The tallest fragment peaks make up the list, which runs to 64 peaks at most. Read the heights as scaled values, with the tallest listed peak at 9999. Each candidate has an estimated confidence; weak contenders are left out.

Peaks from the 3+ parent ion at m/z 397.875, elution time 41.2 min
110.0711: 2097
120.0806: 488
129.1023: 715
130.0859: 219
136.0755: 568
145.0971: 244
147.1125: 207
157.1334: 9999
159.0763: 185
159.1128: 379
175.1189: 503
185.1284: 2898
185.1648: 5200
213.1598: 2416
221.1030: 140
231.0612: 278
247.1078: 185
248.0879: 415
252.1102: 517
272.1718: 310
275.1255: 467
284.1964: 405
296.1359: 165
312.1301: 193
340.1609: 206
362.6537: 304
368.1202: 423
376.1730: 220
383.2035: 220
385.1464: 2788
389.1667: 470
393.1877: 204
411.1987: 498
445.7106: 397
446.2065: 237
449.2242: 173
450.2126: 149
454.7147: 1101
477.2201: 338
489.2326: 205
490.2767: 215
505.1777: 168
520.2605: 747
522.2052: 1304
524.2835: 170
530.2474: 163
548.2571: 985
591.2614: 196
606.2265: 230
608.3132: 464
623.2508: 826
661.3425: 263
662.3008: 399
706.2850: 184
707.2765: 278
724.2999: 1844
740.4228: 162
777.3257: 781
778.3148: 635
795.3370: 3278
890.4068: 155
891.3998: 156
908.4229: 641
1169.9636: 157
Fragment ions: 248.09 y2, 385.15 y3, 522.21 y4, 623.25 y5, 312.13 y5 2+, 724.30 y6, 362.65 y6 2+, 795.34 y7, 908.42 y8, 454.71 y8 2+, 185.13 b2, 284.20 b3, 231.06 y2-NH3, 368.12 y3-NH3, 505.18 y4-NH3, 606.23 y5-NH3, 706.29 y6-H2O, 707.28 y6-NH3, 777.33 y7-H2O, 778.31 y7-NH3, 389.17 y7-H2O 2+, 890.41 y8-H2O, 891.40 y8-NH3, 445.71 y8-H2O 2+, 157.13 a2, 185.16 int. IV-CO, 213.16 int. IV, 252.11 int. HN, 275.13 int. HH, 340.16 int. TTH, 376.17 int. THH, 411.20 int. ATTH, 477.22 int. TTHH, 110.07 immonium H
Shortlist:
  AIVLATTHHND (99%)
Precursor neutral mass: 1190.603 Da | Residues whose order the peaks leave open: A1-I2, N10-D11

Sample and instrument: Material from Dehalobacter restrictus was analysed. Digestion was done with trypsin. How were the spectra acquired? On Orbitrap Exploris 480, using HCD.